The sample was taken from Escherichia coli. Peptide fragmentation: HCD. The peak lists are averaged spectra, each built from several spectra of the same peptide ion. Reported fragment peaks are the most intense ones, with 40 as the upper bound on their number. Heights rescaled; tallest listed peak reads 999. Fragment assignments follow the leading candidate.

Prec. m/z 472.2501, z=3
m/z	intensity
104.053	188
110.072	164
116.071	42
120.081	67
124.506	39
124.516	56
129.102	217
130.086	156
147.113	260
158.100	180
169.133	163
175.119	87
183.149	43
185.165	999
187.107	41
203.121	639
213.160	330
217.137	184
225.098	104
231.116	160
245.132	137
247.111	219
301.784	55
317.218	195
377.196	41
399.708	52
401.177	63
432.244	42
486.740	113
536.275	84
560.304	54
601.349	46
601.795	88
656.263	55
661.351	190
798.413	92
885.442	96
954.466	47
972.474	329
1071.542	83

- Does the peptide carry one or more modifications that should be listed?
  None.

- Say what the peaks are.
  M immonium = 104.053 | H immonium = 110.072 | y1-H2O = 129.102 | y1-NH3 = 130.086 | y1 = 147.113 | a2 = 185.165 | int(VS) = 187.107 | int(MV-CO) = 203.121 | b2 = 213.160 | int(LM-CO) = 217.137 | int(SH) = 225.098 | int(MV) = 231.116 | int(LM) = 245.132 | y3 = 317.218 | y7^2+ = 399.708 | y4 = 432.244 | y9^2+ = 486.740 | y10^2+ = 536.275 | y5 = 560.304 | y11^2+ = 601.795 | y6 = 661.351 | y7 = 798.413 | y8 = 885.442 | y9-H2O = 954.466 | y9 = 972.474 | y10 = 1071.542

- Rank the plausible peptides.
  VLMVSSHTQDGLK 0.99